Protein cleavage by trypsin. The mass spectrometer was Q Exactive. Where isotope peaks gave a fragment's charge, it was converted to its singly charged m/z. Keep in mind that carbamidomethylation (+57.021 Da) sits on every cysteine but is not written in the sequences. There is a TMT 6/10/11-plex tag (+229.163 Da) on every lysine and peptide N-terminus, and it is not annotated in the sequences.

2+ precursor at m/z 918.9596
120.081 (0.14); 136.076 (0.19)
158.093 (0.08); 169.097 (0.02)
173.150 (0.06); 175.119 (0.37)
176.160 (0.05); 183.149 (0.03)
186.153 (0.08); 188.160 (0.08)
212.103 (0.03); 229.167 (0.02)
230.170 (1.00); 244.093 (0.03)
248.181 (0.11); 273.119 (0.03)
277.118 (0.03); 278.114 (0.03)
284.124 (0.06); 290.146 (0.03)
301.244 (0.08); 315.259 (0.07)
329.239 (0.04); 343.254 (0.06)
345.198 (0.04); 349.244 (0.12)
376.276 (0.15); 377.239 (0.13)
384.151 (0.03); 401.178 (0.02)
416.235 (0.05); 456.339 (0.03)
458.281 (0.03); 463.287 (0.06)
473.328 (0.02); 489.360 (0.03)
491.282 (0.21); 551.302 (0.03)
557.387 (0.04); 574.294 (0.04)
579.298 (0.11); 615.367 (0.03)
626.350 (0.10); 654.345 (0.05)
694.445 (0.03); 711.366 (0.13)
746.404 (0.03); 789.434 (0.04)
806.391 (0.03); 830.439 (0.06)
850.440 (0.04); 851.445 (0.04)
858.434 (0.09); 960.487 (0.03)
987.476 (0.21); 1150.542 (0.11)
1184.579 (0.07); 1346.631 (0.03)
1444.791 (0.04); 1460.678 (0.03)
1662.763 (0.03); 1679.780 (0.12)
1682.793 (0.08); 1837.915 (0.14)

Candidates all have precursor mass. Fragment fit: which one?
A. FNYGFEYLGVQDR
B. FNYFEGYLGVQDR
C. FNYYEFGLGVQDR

A fits best. Totals of matched b and y ions: 13 for A, 11 for B and 9 for C.

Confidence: 0.99
Ions assigned:
* 120.081 = imm(F)
* 136.076 = imm(Y)
* 158.093 = y1-NH3
* 175.119 = y1
* 230.170 = whole tag
* 244.093 = QD internal
* 273.119 = y2-NH3
* 277.118 = FE internal
* 278.114 = NY internal
* 290.146 = y2
* 349.244 = a1
* 377.239 = b1
* 401.178 = y3-NH3
* 463.287 = a2
* 491.282 = b2
* 574.294 = y5
* 626.350 = a3
* 654.345 = b3
* 711.366 = b4
* 830.439 = a5
* 850.440 = y7
* 851.445 = y7 iso1
* 858.434 = b5
* 987.476 = b6
* 1150.542 = b7
* 1346.631 = y11
* 1460.678 = y12